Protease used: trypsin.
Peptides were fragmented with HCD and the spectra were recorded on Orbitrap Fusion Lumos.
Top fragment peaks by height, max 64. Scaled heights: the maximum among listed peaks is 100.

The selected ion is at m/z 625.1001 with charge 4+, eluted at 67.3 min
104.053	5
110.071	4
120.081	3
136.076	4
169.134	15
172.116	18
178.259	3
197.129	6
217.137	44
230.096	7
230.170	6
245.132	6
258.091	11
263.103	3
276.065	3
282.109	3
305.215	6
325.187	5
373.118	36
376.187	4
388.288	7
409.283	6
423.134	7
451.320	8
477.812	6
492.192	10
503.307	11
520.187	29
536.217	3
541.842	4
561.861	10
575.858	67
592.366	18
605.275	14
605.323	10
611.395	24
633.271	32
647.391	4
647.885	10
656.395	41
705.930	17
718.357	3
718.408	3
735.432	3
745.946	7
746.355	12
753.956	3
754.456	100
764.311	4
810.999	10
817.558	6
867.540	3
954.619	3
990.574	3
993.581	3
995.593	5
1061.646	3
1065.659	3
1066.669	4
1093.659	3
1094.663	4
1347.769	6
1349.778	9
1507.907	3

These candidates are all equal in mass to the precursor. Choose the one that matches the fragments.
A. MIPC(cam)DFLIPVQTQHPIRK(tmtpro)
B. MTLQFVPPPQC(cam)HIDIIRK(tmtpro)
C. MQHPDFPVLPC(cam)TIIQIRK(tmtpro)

Final answer: A, MIPC(cam)DFLIPVQTQHPIRK(tmtpro). Matching b and y ions: 16 for A, 1 for B and 1 for C.

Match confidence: secure
Peak annotations: imm. M 104.053, imm. H 110.071, imm. F 120.081, internal PV-28 169.134, internal PV 197.129, a2 217.137, internal PC(cam)-28 230.096, b2 245.132, internal PC(cam) 258.091, internal DF 263.103, internal C(cam)D 276.065, whole tag 305.215, internal PVQ 325.187, internal PC(cam)D 373.118, internal DFL 376.187, y4^2 409.283, internal C(cam)DF 423.134, y1 451.320, y5^2 477.812, y10^3 503.307, internal PC(cam)DF 520.187, internal C(cam)DFL 536.217, y6^2 541.842, y7^2 592.366, internal PC(cam)DFL 633.271, y8-18^2 647.391, y8-17^2 647.885, y8^2 656.395, y9^2 705.930, y10-17^2 745.946, internal PC(cam)DFLI 746.355, y10^2 754.456, b6 764.311, y11^2 810.999, y4 817.558, y12^2 867.540, y5 954.619, y6-17 1065.659, y6-17 iso1 1066.669, y10 1507.907